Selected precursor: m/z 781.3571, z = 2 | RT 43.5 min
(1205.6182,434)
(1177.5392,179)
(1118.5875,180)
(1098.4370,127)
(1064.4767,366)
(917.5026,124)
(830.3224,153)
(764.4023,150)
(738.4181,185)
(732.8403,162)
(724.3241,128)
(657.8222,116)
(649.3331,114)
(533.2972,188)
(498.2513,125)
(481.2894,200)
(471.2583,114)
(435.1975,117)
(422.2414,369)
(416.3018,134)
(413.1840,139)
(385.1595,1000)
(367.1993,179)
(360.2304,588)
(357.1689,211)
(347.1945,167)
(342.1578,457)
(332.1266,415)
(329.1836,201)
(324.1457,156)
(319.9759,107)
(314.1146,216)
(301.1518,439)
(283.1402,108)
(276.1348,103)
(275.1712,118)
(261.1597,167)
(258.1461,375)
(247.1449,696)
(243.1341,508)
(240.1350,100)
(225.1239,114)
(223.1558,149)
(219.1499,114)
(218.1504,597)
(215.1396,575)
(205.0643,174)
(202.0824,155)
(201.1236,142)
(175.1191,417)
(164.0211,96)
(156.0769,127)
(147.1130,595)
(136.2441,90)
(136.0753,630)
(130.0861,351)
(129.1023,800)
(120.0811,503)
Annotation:
  385.16 b3
  129.10 y1-H2O
  218.15 y2
  147.11 y1
  120.08 imm(F)
  258.15 int ASV
  1064.48 y10
  130.09 y1-NH3
  357.17 a3
  329.18 y3-H2O
  533.30 y5
  1177.54 y11
  347.19 y3
  830.32 b7
  201.12 y2-NH3
  1098.44 b10-H2O
  498.25 b4
  240.14 int ASV-H2O
Top candidate: [Carbamyl]-GFHIDGC[Carbamidomethyl]QASVEAK [very likely, 85%]
Elemental formula: C65H100N20O23S
Calculated monoisotopic mass: 1560.6991 Da
Precursor mass error: +0.4 ppm
Share of listed intensity explained: 39%
Bond coverage: 7 of 13
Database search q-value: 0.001
Neutral mass: 1560.700 Da
Order taken from the database: G1-H3, D5-C7, Q8-A9, S10-V11

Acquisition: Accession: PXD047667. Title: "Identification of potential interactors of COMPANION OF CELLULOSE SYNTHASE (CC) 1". The sample is from Arabidopsis thaliana. 10-day liquid-grown seedlings; microsomal fraction, GFP-Trap agarose immunoprecipitation, on-bead trypsin digestion, C18 desalting; LC-MS/MS on Q Exactive HF. Peptides were produced with trypsin as the protease. Tandem mass spectra were obtained on Q Exactive HF by means of HCD fragmentation.